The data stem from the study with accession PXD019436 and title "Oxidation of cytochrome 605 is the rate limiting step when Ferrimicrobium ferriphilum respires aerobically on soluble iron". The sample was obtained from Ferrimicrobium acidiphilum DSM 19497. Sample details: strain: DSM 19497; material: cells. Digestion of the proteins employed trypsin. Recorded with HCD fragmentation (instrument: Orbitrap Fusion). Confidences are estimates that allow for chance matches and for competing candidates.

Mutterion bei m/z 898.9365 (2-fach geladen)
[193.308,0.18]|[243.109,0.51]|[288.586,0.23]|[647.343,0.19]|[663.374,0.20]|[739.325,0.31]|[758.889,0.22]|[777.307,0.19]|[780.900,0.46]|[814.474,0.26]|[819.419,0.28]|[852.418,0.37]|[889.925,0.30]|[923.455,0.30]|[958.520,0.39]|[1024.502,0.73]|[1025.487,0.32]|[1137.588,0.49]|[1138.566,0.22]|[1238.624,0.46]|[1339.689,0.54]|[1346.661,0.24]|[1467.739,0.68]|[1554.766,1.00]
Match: NQSGATTLTALAEYGGDK
Match probability: 99%
Not ruled out: none close
Precursor mass error: -0.2 ppm | Explained intensity: 63% | From protein: Chromosome partition protein Smc (smc4, A0A0D8FQF5) | Observed mass: 1795.858 Da | Order taken from the database: N1-Q2, G4-A5, A12-K18
Explained peaks: 243.109 [b2], 739.325 [y7], 852.418 [y8], 889.925 [precursor-H2O++], 923.455 [y9], 1024.502 [y10], 1137.588 [y11], 1238.624 [y12], 1339.689 [y13], 1467.739 [y15], 1554.766 [y16]